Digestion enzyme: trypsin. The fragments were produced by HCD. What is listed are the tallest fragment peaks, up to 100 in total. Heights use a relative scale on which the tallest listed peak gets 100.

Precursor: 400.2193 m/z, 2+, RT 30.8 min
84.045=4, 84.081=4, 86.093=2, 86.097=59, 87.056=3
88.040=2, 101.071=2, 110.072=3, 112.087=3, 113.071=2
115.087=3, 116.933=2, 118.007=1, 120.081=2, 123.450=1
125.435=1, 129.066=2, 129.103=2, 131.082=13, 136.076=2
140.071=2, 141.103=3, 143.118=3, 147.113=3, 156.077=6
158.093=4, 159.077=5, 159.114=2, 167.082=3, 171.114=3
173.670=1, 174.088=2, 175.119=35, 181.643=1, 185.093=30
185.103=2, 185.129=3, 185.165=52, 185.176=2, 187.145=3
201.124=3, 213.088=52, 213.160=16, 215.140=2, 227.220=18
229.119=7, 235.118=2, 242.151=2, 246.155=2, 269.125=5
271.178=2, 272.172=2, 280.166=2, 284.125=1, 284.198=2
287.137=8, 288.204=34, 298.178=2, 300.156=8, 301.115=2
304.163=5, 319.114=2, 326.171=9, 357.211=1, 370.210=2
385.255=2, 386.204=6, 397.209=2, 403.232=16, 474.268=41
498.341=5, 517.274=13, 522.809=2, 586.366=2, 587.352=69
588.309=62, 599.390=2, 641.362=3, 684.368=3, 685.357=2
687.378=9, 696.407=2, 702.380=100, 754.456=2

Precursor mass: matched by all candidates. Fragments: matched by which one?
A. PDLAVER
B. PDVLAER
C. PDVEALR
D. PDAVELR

Answer: A
A count of matched b and y ions gives 9 for A, 5 for B, 5 for C and 6 for D.

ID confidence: 99%
What each peak is: imm. E-18 at 84.045; imm. L/I at 86.097; imm. D at 88.040; imm. R-17 at 112.087; internal AV-28 at 143.118; y1-17 at 158.093; internal AV at 171.114; y1 at 175.119; a2 at 185.093; internal LA at 185.129; internal DL-28 at 201.124; b2 at 213.088; internal DL at 229.119; y2-17 at 287.137; a3 at 298.178; internal DLA at 300.156; y2 at 304.163; b3 at 326.171; y3-17 at 386.204; b4 at 397.209; y3 at 403.232; y4 at 474.268; y5 at 587.352; y6-18 at 684.368; y6-17 at 685.357; y6 at 702.380
Probably mixed in: LVAGGDLR [z=2] - b2 at 213.160; b3 at 284.198; y2 at 288.204; y5 at 517.274; y6 at 588.309; y7 at 687.378